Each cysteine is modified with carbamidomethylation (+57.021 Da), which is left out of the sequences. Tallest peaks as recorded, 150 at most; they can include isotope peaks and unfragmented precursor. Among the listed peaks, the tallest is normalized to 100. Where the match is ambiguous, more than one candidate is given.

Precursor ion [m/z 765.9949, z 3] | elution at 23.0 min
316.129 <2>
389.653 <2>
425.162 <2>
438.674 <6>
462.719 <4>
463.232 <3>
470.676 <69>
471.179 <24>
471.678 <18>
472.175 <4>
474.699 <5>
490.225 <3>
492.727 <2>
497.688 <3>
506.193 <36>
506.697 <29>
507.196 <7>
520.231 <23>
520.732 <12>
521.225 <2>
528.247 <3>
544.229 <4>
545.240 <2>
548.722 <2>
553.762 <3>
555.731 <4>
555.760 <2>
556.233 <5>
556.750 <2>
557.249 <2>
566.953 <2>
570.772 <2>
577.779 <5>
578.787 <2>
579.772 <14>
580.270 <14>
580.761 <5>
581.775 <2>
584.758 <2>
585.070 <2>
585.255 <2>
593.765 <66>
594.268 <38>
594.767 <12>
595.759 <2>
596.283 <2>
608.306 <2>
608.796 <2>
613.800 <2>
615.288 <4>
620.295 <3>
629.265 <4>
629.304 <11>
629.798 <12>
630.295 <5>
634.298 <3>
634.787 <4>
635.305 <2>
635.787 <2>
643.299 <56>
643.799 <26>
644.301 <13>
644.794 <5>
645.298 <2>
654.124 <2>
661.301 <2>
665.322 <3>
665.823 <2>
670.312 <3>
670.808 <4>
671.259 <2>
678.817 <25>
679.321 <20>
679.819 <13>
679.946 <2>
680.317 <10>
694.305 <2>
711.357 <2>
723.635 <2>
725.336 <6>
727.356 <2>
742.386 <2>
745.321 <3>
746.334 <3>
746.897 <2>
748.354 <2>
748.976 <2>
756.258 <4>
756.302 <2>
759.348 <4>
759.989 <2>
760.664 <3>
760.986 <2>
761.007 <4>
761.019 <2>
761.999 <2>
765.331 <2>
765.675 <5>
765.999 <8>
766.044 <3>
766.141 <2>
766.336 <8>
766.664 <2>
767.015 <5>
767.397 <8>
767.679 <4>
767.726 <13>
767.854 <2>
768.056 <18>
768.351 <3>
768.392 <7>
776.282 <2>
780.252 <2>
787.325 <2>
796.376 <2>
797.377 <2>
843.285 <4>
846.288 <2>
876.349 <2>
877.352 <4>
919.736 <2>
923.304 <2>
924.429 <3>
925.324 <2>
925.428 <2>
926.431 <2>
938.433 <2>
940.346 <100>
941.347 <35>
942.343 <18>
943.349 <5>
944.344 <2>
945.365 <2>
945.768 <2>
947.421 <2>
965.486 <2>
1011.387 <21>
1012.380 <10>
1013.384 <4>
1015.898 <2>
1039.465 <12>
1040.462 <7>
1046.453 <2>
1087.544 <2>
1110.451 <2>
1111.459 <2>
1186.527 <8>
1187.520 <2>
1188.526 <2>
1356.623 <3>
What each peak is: y6 756.26 | y7 +S 843.29 | y8 +P 940.35 | y8²⁺ 470.68 | y9 +A 1011.39 | y9²⁺ 506.19 | y10 +V 1110.45 | y10²⁺ 555.73 | y11²⁺ +F 629.27 | b7 725.34 | b8 +A 796.38 | b10 +GA 924.43 | b10²⁺ 462.72 | b11 +D 1039.47 | b11²⁺ 520.23 | b12 +F 1186.53 | b12²⁺ 593.77 | b13²⁺ +V 643.30 | b14 +A 1356.62 | b14²⁺ 678.82 | y8-CH4SO 876.35 | y8-CH4SO²⁺ 438.67 | y9-NH3²⁺ 497.69 | y10-CH4SO 1046.45 | y17-NH3²⁺ 877.35 | b12-H2O²⁺ 584.76 | b13-H2O²⁺ 634.30 | b13-NH3²⁺ 634.79 | b14-NH3²⁺ 670.31 | precursor-H2O³⁺ 759.99 | precursor³⁺ 766.00 | y8²⁺+i 471.18 | y8²⁺+2i 471.68 | y8²⁺+3i 472.18 | y9²⁺+i 506.70 | y9²⁺+2i 507.20 | b11²⁺+i 520.73 | y10²⁺+i 556.23 | b12-H2O²⁺+i 585.26 | b12²⁺+i 594.27 | b12²⁺+2i 594.77 | b13²⁺+i 643.80 | b13²⁺+2i 644.30 | b14²⁺+i 679.32 | b14²⁺+2i 679.82 | b14²⁺+3i 680.32 | precursor³⁺+i 766.34 | b10+i 925.43 | y8+i 941.35 | y8+2i 942.34 | y8+3i 943.35 | b11+i 1040.46 | y10+i 1111.46
Assignment: MAVSHAQAGADFVAPSDM[+15.9949]M[+15.9949]DGR, highly likely, 90%
PTMs: oxidation on M18 and oxidation on M19 | Chemical formula: C93H146N28O34S3 | Calculated monoisotopic mass: 2294.9718 Da | Precursor mass error: -3.9 ppm | Explained intensity: 71% | Bond coverage: 9 of 21 | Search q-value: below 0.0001 | Neutral mass: 2294.963 Da

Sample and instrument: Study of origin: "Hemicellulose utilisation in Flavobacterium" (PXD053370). This one is from Flavobacterium sp. F52. The sample: material: whole cells; medium: minimal A medium with glucose. Enzyme: trypsin. Run on Orbitrap Fusion.